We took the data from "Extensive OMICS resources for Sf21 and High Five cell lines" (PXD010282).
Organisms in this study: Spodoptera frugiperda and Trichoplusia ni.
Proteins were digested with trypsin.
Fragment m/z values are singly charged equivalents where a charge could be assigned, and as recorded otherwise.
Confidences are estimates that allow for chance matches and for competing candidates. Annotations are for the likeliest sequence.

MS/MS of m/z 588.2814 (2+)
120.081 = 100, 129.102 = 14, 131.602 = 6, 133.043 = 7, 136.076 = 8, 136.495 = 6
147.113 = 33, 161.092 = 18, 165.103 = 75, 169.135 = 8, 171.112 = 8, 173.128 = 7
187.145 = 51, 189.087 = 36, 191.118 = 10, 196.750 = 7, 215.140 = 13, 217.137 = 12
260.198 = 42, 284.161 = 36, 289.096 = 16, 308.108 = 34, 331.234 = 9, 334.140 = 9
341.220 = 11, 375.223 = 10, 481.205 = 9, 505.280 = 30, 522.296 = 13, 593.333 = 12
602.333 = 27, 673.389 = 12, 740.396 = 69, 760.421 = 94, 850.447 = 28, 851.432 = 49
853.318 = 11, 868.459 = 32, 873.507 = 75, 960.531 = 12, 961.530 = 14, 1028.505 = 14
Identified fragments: {"y1 +K": 147.113, "y2 +L": 260.198, "y3 +D": 375.223, "y4 +F": 522.296, "y5 +A": 593.333, "y6 +F": 740.396, "y7 +Q": 868.459, "y8 +C(cam)": 1028.505, "b2 +FC(cam)": 308.108, "y1-H2O": 129.102, "y7-H2O": 850.447, "y7-NH3": 851.432, "int(C(cam)Q)": 289.096, "int(AFD)": 334.140, "Imm-F": 120.081, "Imm-C(cam)": 133.043}
Hits:
* FC(cam)QFAFDLK - almost certain, 99%
PTMs: carbamidomethylation on C2
Theoretical neutral mass: 1174.5481 Da
Matched intensity: 44%
Bonds covered: 8 of 8
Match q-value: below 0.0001
Measured neutral mass: 1174.548 Da
Order not fixed by the main ion series: none